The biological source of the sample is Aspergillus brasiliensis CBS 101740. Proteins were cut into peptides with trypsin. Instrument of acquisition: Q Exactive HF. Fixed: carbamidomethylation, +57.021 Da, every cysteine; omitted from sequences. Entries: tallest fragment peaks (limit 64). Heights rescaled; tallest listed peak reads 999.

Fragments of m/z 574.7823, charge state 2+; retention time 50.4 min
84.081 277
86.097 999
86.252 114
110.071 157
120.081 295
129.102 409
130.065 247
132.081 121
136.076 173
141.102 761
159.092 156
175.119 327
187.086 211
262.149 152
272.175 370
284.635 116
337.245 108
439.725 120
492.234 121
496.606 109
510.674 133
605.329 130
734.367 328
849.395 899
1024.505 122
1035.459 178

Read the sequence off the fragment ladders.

A neutral mass of 1147.550 Da follows from the precursor at m/z 574.7823 with charge 2+.

Reading the y ions from the C-terminus, with water plus a proton (19.018) as the start:
y1 175.119: +156.101 = R
y2 262.149: +87.030 = S
y4 492.234: +230.085 = a gap that could be E + T
y5 605.329: +113.095 = L/I
y6 734.367: +129.038 = E
y7 849.395: +115.028 = D
y8 1035.459: +186.064 = W
From the final y ion to the whole peptide (MH+): 113.10 = L/I

These singly charged ions give only part of the sequence: LWDEL{230.085}SR. L is written for L/I.

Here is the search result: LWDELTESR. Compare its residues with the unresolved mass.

Gap 230.085 -> TE (230.090)
Total: 1147.551 Da calculated, 1147.550 Da from the precursor.

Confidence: 99%
Annotation:
ion	m/z
imm L/I	86.097
y7	849.395
a2	272.175
y6	734.367
y1	175.119
y8	1035.459
imm W	159.092
y2	262.149
y5	605.329
y4	492.234